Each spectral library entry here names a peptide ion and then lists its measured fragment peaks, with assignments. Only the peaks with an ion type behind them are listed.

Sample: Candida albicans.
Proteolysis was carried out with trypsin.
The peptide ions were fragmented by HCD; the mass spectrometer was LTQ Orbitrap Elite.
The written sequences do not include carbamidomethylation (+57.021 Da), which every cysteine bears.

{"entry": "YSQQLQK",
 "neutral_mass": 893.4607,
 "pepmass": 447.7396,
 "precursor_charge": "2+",
 "msms": [[101.072, 13, "imm Q"], [129.103, 17, "y1-H2O+"], [130.087, 10, "y1-NH3+"], [136.077, 100, "imm Y"], [147.114, 13, "y1+"], [223.109, 13, "a2+"], [251.105, 4, "b2+"], [257.162, 5, "y2-H2O+"], [258.146, 8, "y2-NH3+"], [275.173, 6, "y2+"], [344.160, 8, "internal SQQ"], [388.256, 5, "y3+"], [499.293, 4, "y4-NH3+"], [516.319, 3, "y4+"], [627.350, 5, "y5-NH3+"], [644.377, 3, "y5+"], [714.377, 3, "y6-NH3+"], [731.410, 16, "y6+"]]}
Assignment confidence: 99%

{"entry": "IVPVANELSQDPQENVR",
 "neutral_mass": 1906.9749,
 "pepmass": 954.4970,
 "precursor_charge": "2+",
 "msms": [[101.072, 6, "imm Q"], [169.135, 44, "internal VP-CO"], [175.120, 21, "y1+"], [185.166, 19, "a2+"], [197.130, 34, "internal VP"], [213.161, 13, "b2+"], [243.135, 10, "internal EL"], [244.095, 9, "internal NE"], [268.167, 21, "internal PVA"], [310.214, 6, "b3+"], [315.132, 8, "internal ANE"], [382.212, 10, "internal PVAN"], [388.233, 8, "y3+"], [511.255, 17, "internal PVANE"], [624.339, 10, "internal PVANEL"], [742.388, 100, "y6+"], [839.918, 10, "y15-NH3++"], [840.420, 12, "y15-NH3++ iso1"], [848.426, 31, "y15++"], [857.414, 19, "y7+"], [985.470, 10, "y8+"], [1072.508, 41, "y9+"], [1185.592, 23, "y10+"], [1314.625, 12, "y11+"], [1428.677, 16, "y12+"], [1499.716, 20, "y13+"], [1695.833, 11, "y15+"]]}
Assignment confidence: 99%

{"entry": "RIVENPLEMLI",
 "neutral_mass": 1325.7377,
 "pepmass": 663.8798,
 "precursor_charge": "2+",
 "msms": [[102.056, 12, "imm E"], [104.054, 41, "imm M"], [132.103, 5, "y1+"], [183.150, 7, "internal PL-CO"], [211.145, 5, "internal PL"], [217.138, 17, "internal ML-CO"], [233.097, 3, "internal EM-CO"], [244.093, 4, "internal EN"], [245.133, 9, "internal ML"], [245.187, 20, "y2+"], [261.092, 4, "internal EM"], [306.679, 4, "b5++"], [340.189, 14, "internal PLE"], [355.205, 43, "b6++"], [369.263, 4, "b3+"], [411.748, 20, "b7++"], [467.759, 4, "b8-NH3++"], [476.269, 9, "b8++"], [498.307, 9, "b4+"], [612.350, 100, "b5+"], [794.495, 7, "a7+"], [822.488, 18, "b7+"], [923.535, 11, "a8+"], [934.505, 3, "b8-NH3+"], [951.531, 94, "b8+"], [1054.577, 15, "a9+"], [1082.572, 45, "b9+"], [1167.657, 4, "a10+"], [1195.656, 4, "b10+"]]}
Assignment confidence: 99%

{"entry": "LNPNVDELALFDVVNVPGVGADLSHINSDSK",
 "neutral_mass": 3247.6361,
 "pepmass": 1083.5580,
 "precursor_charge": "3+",
 "msms": [[110.072, 7, "imm H"], [120.082, 16, "imm F"], [129.103, 8, "y1-H2O+"], [147.113, 6, "y1+"], [155.082, 9, "internal PG"], [186.124, 8, "internal NV-CO"], [211.109, 8, "b2-NH3+"], [212.104, 43, "internal NP"], [214.120, 15, "internal NV"], [215.104, 7, "internal VD"], [228.136, 20, "b2+"], [234.146, 15, "y2+"], [254.152, 7, "internal VPG"], [263.104, 9, "internal FD"], [311.173, 24, "internal PNV"], [313.191, 8, "internal VVN"], [358.163, 5, "internal DEL"], [362.173, 6, "internal FDV"], [376.190, 9, "internal LFD"], [426.202, 20, "internal PNVD"], [428.215, 6, "internal DVVN"], [429.200, 8, "internal DELA"], [447.223, 6, "internal ALFD"], [497.237, 7, "internal PGVGAD"], [521.276, 5, "b5-NH3+"], [538.301, 8, "b5+"], [550.251, 13, "y5+"], [555.244, 12, "internal PNVDE"], [663.335, 7, "y6+"], [668.329, 16, "internal PNVDEL"], [748.875, 50, "y15++"], [800.396, 10, "y7+"], [887.429, 13, "y8+"], [949.461, 6, "b9-NH3+"], [966.494, 9, "b9+"], [1000.513, 14, "y9+"], [1085.546, 6, "y21++"], [1115.545, 17, "y10+"], [1243.598, 23, "y12+"], [1341.664, 6, "b12+"], [1342.658, 7, "y13+"], [1399.691, 8, "y14+"], [1478.736, 8, "y15-H2O+"], [1479.718, 8, "y15-NH3+"], [1496.745, 100, "y15+"], [1595.802, 6, "y16+"], [1709.856, 9, "y17+"]]}
Assignment confidence: 99%